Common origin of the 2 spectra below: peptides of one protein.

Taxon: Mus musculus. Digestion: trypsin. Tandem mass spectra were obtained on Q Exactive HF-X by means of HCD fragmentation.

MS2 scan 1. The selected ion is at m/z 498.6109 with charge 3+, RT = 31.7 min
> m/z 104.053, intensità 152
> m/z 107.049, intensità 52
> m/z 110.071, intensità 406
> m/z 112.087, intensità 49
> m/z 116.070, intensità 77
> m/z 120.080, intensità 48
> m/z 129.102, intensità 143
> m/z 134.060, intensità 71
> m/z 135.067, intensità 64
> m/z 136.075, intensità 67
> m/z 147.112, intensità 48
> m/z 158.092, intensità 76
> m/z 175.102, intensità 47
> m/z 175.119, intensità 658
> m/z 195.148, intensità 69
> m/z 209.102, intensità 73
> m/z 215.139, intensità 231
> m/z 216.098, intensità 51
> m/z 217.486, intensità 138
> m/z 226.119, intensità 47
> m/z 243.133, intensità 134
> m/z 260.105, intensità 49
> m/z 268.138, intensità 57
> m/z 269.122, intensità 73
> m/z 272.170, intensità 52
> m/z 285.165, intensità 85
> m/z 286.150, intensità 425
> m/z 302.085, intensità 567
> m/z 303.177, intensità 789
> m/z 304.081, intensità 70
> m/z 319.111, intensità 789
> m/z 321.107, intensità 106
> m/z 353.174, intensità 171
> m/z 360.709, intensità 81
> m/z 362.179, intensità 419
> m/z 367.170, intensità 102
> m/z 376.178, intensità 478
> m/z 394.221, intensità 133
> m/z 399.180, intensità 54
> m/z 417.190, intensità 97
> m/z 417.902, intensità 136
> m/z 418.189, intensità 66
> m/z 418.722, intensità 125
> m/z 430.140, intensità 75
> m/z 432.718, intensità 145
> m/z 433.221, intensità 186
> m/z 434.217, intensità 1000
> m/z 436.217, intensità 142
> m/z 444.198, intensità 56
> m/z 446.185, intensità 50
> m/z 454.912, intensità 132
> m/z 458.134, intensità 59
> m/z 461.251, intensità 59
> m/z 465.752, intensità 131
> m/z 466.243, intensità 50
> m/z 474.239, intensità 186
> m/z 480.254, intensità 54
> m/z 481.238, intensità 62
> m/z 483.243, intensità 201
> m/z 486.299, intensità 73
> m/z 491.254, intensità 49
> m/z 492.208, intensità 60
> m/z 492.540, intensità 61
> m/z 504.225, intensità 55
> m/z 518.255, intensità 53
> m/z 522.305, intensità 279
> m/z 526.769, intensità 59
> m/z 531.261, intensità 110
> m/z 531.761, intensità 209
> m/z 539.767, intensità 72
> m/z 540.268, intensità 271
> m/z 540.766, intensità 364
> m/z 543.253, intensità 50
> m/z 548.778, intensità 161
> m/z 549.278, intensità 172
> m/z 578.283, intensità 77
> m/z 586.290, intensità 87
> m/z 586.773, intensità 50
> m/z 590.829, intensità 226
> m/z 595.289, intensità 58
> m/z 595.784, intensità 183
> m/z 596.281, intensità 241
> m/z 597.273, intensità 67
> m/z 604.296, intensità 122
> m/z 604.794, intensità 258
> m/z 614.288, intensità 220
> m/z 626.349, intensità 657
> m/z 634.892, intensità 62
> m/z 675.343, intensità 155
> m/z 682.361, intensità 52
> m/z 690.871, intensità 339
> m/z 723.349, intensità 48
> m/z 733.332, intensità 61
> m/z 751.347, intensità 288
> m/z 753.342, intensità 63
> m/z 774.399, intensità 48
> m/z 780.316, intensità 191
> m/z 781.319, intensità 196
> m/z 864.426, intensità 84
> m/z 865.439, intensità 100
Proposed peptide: LEAHIRVPSSTAGR
Match probability: 0.99
Interpreted peaks: 110.071 -> immonium H, 112.087 -> immonium R-NH3, 158.092 -> y1-NH3+, 175.119 -> y1+, 215.139 -> a2+, 226.119 -> b4++, 243.133 -> b2+, 285.165 -> y3-H2O+, 286.150 -> y3-NH3+, 303.177 -> y3+, 360.709 -> b6++, 394.221 -> y11+++, 417.902 -> y12+++, 433.221 -> b4-H2O+, 465.752 -> y9++, 474.239 -> y5-NH3+, 491.254 -> y5+, 522.305 -> y10++, 578.283 -> y6+, 590.829 -> y11++, 626.349 -> y12++, 675.343 -> y7+, 682.361 -> y13-NH3++, 690.871 -> y13++, 774.399 -> y8+

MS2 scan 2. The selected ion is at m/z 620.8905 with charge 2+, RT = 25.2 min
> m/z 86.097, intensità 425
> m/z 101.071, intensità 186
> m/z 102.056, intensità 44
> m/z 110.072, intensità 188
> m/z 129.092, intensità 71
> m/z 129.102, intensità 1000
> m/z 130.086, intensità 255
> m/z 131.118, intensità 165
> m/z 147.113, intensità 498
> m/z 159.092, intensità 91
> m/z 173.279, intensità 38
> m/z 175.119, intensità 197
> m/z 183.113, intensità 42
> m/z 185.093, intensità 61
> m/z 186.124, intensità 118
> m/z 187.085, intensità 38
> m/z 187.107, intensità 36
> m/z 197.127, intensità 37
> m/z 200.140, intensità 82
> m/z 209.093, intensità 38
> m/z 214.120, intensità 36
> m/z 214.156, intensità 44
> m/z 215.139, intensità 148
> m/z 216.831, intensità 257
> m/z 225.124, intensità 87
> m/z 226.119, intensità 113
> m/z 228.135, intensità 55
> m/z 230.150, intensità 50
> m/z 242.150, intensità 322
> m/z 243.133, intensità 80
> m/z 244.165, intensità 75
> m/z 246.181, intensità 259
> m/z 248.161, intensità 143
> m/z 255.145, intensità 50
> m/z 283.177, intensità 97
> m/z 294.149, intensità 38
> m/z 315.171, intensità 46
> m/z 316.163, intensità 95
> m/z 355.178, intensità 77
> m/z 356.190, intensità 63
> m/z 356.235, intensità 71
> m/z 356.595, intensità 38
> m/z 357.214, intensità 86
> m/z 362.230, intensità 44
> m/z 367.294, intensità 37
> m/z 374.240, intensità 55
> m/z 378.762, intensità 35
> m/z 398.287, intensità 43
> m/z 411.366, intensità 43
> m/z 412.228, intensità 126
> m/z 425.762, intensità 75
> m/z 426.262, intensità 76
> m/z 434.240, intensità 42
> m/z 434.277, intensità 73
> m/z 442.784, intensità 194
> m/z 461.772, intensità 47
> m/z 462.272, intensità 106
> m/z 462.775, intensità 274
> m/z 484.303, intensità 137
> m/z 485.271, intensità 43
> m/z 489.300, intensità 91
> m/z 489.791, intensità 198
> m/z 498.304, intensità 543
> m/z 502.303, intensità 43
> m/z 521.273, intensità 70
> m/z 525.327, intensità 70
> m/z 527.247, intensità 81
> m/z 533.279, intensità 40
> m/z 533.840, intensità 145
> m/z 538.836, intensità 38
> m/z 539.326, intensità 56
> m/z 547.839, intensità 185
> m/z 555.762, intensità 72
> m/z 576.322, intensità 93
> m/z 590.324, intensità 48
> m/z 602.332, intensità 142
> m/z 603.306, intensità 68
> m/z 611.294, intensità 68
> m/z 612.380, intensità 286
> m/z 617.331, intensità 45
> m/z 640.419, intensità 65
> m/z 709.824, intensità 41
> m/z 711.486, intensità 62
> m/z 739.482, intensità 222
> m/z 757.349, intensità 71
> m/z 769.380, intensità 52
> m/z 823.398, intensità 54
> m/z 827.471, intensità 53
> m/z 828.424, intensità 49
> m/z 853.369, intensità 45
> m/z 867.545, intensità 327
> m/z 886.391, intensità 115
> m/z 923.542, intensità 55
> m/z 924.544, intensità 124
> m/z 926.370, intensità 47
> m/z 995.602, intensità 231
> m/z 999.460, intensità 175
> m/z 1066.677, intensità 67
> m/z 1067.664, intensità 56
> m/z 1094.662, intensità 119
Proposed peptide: KIREIVQQVK
Match probability: 0.99
Interpreted peaks: 86.097 -> immonium L/I, 101.071 -> immonium Q, 102.056 -> immonium E, 129.102 -> y1-H2O+, 130.086 -> y1-NH3+, 147.113 -> y1+, 246.181 -> y2+, 357.214 -> y3-NH3+, 374.240 -> y3+, 398.287 -> b3+, 425.762 -> b7-NH3++, 426.262 -> b7-NH3++ isotope, 434.277 -> b7++, 485.271 -> y4-NH3+, 489.300 -> b8-H2O++, 489.791 -> b8-NH3++, 498.304 -> b8++, 502.303 -> y4+, 538.836 -> b9-H2O++, 539.326 -> b9-NH3++, 547.839 -> b9++, 612.380 -> parent-NH3++, 640.419 -> b5+, 711.486 -> a6+, 739.482 -> b6+, 867.545 -> b7+, 995.602 -> b8+, 1066.677 -> a9+, 1094.662 -> b9+

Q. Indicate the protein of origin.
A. Insulin-like growth factor 2 mRNA-binding protein 2 (Igf2bp2, Q5SF07).

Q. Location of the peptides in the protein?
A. LEAHIRVPSSTAGR (503-516), KIREIVQQVK (567-576).

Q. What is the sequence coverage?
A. 4% of the protein: 24 of 592 residues.